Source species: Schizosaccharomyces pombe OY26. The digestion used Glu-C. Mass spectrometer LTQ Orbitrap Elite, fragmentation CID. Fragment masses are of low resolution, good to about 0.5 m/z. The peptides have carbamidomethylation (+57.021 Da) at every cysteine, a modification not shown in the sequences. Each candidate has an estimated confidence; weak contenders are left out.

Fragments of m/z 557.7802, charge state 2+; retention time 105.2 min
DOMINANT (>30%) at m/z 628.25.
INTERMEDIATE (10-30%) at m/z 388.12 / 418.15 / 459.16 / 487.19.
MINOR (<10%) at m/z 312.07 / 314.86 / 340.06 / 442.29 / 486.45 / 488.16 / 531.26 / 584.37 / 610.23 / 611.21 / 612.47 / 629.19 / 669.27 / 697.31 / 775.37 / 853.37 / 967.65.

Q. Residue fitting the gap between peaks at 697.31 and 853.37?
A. The observed gap, 156.06, agrees with the residue mass of arginine (R), 156.10.

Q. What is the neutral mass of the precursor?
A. Neutral mass = 2 × (m/z − 1.00728) = 1113.546 Da.

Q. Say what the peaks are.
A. 418.15 = y3+ +RNE; 531.26 = y4+ +I; 628.25 = y5+ +P; 314.86 = y5++; 775.37 = y6+ +F; 388.12 = y6++; 340.06 = b3+ +[Gln->pyro-Glu]-QDI; 487.19 = b4+ +F; 697.31 = b6+ +PI; 853.37 = b7+ +R; 611.21 = y5-NH3+; 312.07 = a3+; 459.16 = a4+; 488.16 = b4+ isotope; 629.19 = y5+ isotope

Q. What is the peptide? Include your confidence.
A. [Gln->pyro-Glu]-QDIFPIRNE
Estimated probability: 0.99
Close rivals: nothing close

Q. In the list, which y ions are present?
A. y3, y4, y5 and y6.

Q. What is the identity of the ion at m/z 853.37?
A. The ion observed at m/z 853.37 is b7+. It represents the first 7 residues (QDIFPIR), charge 1+.

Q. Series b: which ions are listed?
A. b3, b4, b6 and b7.